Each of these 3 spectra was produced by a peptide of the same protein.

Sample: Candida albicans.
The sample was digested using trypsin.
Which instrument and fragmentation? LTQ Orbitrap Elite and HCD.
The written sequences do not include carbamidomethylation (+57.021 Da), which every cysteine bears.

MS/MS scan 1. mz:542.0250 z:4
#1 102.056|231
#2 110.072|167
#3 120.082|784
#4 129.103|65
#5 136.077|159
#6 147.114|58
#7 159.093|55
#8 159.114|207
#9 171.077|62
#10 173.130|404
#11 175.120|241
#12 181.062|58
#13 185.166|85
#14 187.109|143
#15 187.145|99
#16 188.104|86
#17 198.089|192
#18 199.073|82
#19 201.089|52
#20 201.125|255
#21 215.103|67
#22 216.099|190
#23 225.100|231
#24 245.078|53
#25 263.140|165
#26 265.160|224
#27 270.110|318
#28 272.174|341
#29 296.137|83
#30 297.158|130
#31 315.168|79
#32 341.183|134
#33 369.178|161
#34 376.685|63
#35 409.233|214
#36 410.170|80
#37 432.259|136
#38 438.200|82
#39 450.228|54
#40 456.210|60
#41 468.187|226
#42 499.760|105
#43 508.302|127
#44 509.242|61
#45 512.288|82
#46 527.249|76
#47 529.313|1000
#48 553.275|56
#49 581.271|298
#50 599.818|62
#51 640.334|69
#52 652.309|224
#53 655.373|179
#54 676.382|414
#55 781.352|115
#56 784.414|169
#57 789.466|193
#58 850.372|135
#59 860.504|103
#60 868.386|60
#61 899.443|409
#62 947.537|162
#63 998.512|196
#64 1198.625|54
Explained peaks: {"Imm-E": 102.056, "Imm-H": 110.072, "Imm-F": 120.082, "internal SV-CO": 159.114, "internal SL-CO": 173.130, "y1": 175.120, "internal SV": 187.109, "internal AE": 201.089, "internal SL": 201.125, "internal VD": 215.103, "b2": 225.100, "internal DE": 245.078, "y2": 272.174, "b3": 296.137, "y3": 409.233, "y7++": 450.228, "b5": 468.187, "y8++": 499.760, "y4": 508.302, "a6": 553.275, "b6": 581.271, "y10++": 599.818, "b7": 652.309, "y5": 655.373, "b8": 781.352, "y6": 784.414, "b9-H2O": 850.372, "b9": 868.386, "y7": 899.443, "y8": 998.512, "y10": 1198.625}
Putative peptide: SHAGDLAESVSLVDEFVHPR - confident

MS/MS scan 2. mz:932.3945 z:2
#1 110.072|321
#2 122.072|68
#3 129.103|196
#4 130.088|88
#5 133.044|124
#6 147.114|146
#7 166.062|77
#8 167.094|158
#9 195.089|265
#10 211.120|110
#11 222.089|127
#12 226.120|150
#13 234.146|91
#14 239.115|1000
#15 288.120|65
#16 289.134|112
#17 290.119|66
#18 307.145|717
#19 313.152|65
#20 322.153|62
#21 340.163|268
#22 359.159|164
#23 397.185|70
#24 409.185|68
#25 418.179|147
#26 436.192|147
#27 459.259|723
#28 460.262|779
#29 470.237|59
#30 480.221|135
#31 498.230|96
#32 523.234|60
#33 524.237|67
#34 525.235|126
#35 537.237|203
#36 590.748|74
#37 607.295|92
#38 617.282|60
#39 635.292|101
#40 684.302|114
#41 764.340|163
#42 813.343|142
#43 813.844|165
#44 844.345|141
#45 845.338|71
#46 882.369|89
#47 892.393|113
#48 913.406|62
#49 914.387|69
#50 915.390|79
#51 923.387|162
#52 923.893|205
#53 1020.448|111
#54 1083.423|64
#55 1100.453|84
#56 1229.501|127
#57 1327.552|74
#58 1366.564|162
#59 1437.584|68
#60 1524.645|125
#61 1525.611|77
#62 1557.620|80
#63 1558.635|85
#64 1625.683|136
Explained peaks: {"Imm-H": 110.072, "y1-H2O": 129.103, "y1-NH3": 130.088, "Imm-C(cam)": 133.044, "y1": 147.114, "a2": 211.120, "b2": 239.115, "y2-H2O": 289.134, "y2-NH3": 290.119, "y2": 307.145, "b3-H2O": 322.153, "b3": 340.163, "internal HTSA": 397.185, "b4-H2O": 409.185, "y3-H2O": 418.179, "y3": 436.192, "a5": 470.237, "b5-H2O": 480.221, "b5": 498.230, "y4": 537.237, "b10++": 590.748, "a6": 607.295, "b6-H2O": 617.282, "b6": 635.292, "y5": 684.302, "b7": 764.340, "y13++": 813.343, "y13++ isotope": 813.844, "y6": 844.345, "b8": 892.393, "prec-H2O++": 923.387, "prec-NH3++": 923.893, "b9": 1020.448, "y8-NH3": 1083.423, "y8": 1100.453, "y9": 1229.501, "b11": 1327.552, "y10": 1366.564, "y11": 1437.584, "y12": 1524.645, "b13": 1557.620, "b13 isotope": 1558.635, "y13": 1625.683}
Putative peptide: THTSAHEQQCFTECK - confident

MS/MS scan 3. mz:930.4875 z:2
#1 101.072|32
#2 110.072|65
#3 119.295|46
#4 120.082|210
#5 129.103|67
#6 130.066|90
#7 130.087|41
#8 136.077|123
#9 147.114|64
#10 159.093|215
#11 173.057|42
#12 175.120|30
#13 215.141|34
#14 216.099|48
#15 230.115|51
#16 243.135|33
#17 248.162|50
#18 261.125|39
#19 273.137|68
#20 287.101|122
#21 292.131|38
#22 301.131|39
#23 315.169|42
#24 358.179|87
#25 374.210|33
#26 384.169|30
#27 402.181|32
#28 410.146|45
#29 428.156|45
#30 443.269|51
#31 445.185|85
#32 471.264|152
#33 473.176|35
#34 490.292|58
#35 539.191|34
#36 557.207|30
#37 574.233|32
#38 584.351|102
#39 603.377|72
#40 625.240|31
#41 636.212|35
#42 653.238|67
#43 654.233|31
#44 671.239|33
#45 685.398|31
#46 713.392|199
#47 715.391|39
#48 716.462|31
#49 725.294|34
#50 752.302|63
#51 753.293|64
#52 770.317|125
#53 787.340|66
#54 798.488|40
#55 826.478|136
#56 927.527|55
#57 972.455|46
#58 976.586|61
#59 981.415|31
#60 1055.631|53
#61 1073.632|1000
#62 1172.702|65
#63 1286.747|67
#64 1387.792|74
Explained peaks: {"y1-H2O": 129.103, "y1-NH3": 130.087, "Imm-Y": 136.077, "y1": 147.114, "Imm-W": 159.093, "b2": 173.057, "internal LT": 215.141, "internal TN": 216.099, "internal LE": 243.135, "y2": 248.162, "internal PY": 261.125, "internal NW-CO": 273.137, "b3": 287.101, "internal NW": 301.131, "internal TNV": 315.169, "internal PPY": 358.179, "internal PYI": 374.210, "internal NWT-H2O": 384.169, "internal NWT": 402.181, "a4": 445.185, "internal PPYI": 471.264, "b4": 473.176, "y4": 490.292, "b5-NH3": 557.207, "b5": 574.233, "internal PPYIL": 584.351, "y5": 603.377, "b6-NH3": 671.239, "y12-H2O++": 685.398, "internal PPYILE": 713.392, "y6": 716.462, "b7-NH3": 770.317, "b7": 787.340, "y8": 976.586, "y9-H2O": 1055.631, "y9": 1073.632, "y10": 1172.702, "y11": 1286.747, "y12": 1387.792}
Putative peptide: GDNWTNVPPYILELTK - confident

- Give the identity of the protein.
  Phenylalanine--tRNA ligase, mitochondrial (MSF1, Q5AD28).

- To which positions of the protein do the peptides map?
  GDNWTNVPPYILELTK (36-51), THTSAHEQQCFTECK (122-136), SHAGDLAESVSLVDEFVHPR (383-402).

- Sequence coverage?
  Covered residues: 51/446 (11%).